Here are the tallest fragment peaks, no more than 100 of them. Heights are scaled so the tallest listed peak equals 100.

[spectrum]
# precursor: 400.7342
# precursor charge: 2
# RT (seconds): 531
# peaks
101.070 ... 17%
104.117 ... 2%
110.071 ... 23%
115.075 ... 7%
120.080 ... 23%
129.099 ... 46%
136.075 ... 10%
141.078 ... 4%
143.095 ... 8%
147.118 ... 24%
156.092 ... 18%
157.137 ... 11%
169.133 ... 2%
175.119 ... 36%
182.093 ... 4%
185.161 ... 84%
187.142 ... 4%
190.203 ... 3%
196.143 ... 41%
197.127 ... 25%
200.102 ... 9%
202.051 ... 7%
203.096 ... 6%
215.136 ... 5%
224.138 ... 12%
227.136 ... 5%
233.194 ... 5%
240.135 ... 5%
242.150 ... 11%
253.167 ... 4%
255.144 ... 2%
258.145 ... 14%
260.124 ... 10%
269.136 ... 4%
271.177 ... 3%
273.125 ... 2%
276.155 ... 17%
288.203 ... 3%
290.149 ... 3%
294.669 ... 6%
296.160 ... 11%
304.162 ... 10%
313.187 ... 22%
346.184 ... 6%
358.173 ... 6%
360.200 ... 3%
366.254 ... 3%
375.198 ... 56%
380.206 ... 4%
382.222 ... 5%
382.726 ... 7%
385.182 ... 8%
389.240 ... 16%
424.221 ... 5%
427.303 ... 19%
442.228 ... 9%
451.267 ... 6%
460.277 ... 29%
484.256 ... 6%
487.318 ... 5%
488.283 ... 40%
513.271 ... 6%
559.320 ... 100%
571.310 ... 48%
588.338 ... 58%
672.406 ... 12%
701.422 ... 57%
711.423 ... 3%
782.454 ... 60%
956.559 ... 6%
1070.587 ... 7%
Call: QLALAER (prob. 90%)
Modifications: none
Theoretical neutral mass: 799.4552 Da
Observed mass: 799.454 Da
Order not shown by the fragments: none
Ions assigned: y1 at 175.119; y2 at 304.162; y3 at 375.198; y4 at 488.283; y5 at 559.320; y6 at 672.406; b2 at 242.150; b3 at 313.187; y3-NH3 at 358.173; b2-H2O at 224.138; b3-NH3 at 296.160; a1 at 101.070

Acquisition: For digestion, trypsin was used.